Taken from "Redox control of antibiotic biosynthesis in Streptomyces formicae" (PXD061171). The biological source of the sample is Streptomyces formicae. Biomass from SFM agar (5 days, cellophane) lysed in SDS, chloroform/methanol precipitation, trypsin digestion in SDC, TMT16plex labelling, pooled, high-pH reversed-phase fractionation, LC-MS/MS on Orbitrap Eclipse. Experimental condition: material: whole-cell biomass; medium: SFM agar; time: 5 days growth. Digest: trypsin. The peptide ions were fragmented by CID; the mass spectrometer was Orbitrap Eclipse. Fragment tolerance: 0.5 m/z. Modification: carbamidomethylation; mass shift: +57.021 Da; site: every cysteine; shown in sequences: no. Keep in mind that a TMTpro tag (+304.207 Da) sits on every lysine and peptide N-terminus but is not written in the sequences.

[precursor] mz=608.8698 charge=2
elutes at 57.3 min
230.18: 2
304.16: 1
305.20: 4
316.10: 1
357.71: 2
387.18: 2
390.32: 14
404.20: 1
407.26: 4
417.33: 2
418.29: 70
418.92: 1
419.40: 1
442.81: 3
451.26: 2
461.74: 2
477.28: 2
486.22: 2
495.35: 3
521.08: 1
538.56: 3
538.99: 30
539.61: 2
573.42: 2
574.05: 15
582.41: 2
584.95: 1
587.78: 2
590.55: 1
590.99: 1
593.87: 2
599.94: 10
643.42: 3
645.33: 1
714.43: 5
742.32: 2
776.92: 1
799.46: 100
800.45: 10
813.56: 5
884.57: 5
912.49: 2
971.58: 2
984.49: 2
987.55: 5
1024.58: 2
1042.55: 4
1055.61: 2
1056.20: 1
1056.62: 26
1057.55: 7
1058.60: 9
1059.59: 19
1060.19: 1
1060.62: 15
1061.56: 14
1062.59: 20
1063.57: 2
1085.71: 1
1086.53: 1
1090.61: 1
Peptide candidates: {"LPGAAVASAR": "firm"}
PTMs: only the fixed ones
Molecular formula: C47[13C]7H94N14[15N]2O15
Calculated mass: 1215.7260 Da
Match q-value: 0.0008
From protein: Neprosin PEP catalytic domain-containing protein (KY5_7519, A0A291QLY1)
Species: Streptomyces formicae
Precursor neutral mass: 1215.725 Da
Fragment annotation: [(390.32, "a(1)"), (418.29, "b(1)"), (599.94, "p-H2O²⁺"), (643.42, "b(4)"), (714.43, "b(5)"), (799.46, "y(9)"), (800.45, "y(9) isotope"), (813.56, "b(6)"), (884.57, "b(7)"), (971.58, "b(8)"), (1024.58, "b(9)-H2O"), (1042.55, "b(9)")]